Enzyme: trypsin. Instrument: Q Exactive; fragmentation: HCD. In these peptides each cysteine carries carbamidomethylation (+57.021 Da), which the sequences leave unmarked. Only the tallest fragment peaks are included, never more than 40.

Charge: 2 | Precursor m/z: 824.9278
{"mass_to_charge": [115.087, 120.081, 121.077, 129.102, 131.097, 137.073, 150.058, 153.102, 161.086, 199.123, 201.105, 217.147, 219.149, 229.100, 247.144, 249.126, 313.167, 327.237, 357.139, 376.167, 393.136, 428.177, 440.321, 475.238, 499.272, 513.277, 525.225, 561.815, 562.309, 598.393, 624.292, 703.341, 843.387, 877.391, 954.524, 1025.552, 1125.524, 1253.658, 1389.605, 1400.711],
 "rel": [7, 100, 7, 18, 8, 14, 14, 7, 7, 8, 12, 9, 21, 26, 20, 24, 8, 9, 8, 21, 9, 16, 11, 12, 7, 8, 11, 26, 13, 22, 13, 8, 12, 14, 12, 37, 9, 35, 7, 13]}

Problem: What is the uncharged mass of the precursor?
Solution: 1647.841 Da, calculated as (m/z − 1.00728) × 2.

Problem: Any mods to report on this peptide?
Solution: No modifications to list.

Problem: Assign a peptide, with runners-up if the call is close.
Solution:
1) KVVISAPSGDAPMFVM (0.99)

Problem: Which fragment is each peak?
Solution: 120.081 -> F immonium | 150.058 -> y1 | 201.105 -> int(PM-CO) | 219.149 -> int(FV-CO) | 229.100 -> int(PM) | 247.144 -> int(FV) | 249.126 -> y2 | 327.237 -> b3 | 357.139 -> int(PSGD) | 376.167 -> int(PMF) | 428.177 -> int(PSGDA) | 440.321 -> b4 | 475.238 -> int(PMFV) | 513.277 -> b11^2+ | 561.815 -> b12^2+ | 598.393 -> b6 | 624.292 -> y5 | 954.524 -> b10 | 1025.552 -> b11 | 1253.658 -> b13 | 1400.711 -> b14

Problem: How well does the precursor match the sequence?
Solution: Calc. m/z 824.9255, error +2.8 ppm.

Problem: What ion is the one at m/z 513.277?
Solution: The peak at m/z 513.277 comes from b11^2+, that is, the first 11 residues (KVVISAPSGDA), charge 2+.

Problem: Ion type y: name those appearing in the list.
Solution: y1, y2 and y5.

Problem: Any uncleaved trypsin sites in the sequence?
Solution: Yes, 1; the enzyme did not cut after K1.